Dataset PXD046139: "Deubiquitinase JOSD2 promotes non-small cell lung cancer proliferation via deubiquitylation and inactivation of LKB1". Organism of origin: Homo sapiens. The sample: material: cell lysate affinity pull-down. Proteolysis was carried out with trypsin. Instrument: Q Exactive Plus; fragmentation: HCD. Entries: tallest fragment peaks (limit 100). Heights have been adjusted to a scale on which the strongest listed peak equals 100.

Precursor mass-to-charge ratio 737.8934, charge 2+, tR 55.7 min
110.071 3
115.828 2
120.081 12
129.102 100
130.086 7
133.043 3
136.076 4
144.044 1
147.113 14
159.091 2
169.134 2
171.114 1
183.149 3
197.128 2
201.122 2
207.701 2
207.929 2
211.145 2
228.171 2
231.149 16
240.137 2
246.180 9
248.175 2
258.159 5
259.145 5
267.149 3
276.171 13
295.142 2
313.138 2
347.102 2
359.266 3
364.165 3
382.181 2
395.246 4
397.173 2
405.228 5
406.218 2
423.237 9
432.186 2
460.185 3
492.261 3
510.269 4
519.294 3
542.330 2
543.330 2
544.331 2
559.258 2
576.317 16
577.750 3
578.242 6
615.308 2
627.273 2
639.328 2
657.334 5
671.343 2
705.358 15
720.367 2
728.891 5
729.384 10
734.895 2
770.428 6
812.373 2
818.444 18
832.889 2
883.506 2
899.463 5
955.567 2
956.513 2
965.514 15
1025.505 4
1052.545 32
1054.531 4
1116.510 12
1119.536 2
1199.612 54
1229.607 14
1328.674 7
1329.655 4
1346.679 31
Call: KFFSFIEGC[Carbamidomethyl]LVK
Assignment confidence: 0.99
Modifications: carbamidomethylation on C9
Molecular formula: C71H107N15O17S
Theoretical neutral mass: 1473.7690 Da
Precursor error: +2.2 ppm
Matched intensity: 82%
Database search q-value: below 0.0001
Observed mass: 1473.772 Da
Peak assignments: {"imm. F": 120.08, "y1-H2O": 129.10, "y1-NH3": 130.09, "imm. C(cam)": 133.04, "y1": 147.11, "y2-H2O": 228.17, "y2": 246.18, "a2": 248.18, "b2-H2O": 258.16, "b2-NH3": 259.15, "int. FF-CO": 267.15, "b2": 276.17, "int. FF": 295.14, "int. EGC[Carbamidomethyl]": 347.10, "y3": 359.27, "a3": 395.25, "b3-H2O": 405.23, "b3-NH3": 406.22, "b3": 423.24, "int. IEGC[Carbamidomethyl]": 460.19, "b4-H2O": 492.26, "b4": 510.27, "y4": 519.29, "y5": 576.32, "b10(2+)": 615.31, "b5-H2O": 639.33, "b5": 657.33, "y6": 705.36, "p-H2O(2+)": 728.89, "p-NH3(2+)": 729.38, "b6": 770.43, "y7": 818.44, "b7": 899.46, "y8": 965.51, "y9": 1052.55, "b9": 1116.51, "y10": 1199.61, "b10": 1229.61, "b11": 1328.67, "y11-NH3": 1329.66, "y11": 1346.68}